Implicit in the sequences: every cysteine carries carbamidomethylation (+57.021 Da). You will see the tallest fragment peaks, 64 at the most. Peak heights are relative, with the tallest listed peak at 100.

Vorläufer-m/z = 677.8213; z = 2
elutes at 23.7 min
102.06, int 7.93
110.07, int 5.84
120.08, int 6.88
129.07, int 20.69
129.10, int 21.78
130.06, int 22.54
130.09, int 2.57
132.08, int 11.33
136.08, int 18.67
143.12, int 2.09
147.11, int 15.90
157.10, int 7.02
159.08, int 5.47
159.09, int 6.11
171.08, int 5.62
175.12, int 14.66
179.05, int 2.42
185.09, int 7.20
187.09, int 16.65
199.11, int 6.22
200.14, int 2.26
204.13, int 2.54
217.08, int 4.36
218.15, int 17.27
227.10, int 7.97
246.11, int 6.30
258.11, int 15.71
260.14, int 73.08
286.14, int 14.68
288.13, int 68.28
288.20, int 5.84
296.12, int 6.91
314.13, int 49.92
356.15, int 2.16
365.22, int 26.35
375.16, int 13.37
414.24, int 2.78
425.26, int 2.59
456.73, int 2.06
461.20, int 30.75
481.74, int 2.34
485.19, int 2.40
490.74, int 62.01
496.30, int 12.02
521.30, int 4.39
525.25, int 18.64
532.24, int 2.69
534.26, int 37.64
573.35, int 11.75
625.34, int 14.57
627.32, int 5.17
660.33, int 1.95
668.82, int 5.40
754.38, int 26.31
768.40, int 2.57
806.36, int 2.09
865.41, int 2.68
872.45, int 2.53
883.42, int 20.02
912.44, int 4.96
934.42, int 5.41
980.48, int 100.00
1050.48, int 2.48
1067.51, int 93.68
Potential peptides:
* TWSPEEEAHLR [99%]
Elemental formula: C59H87N17O20
Calculated mass: 1353.6313 Da
Intensity explained: 68%
Bonds covered: 9 of 10
Protein's organism: Homo sapiens
Measured neutral mass: 1353.628 Da
Identified fragments: {"immonium E": 102.06, "immonium H": 110.07, "int SP-CO": 157.10, "immonium W": 159.09, "y1": 175.12, "int SP": 185.09, "int PE-CO": 199.11, "int PE": 227.10, "a2": 260.14, "b2": 288.13, "y2": 288.20, "int SPE-H2O": 296.12, "int SPE": 314.13, "int PEE": 356.15, "b3": 375.16, "y3": 425.26, "y8-H2O++": 481.74, "int PEEE": 485.19, "y8++": 490.74, "y4": 496.30, "y9-H2O++": 525.25, "y9++": 534.26, "y5": 625.34, "p-H2O++": 668.82, "y6": 754.38, "y7-H2O": 865.41, "y7": 883.42, "y8": 980.48, "y9-NH3": 1050.48, "y9": 1067.51}

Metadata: This one is from Homo sapiens. The sample: run type: fraction series; strain: Hep3B; material: cells; health: hepatocellular carcinoma; method: Q Exactive, data-dependent LC-MS/MS; fraction: fraction 19. Tandem mass spectra were obtained by HCD.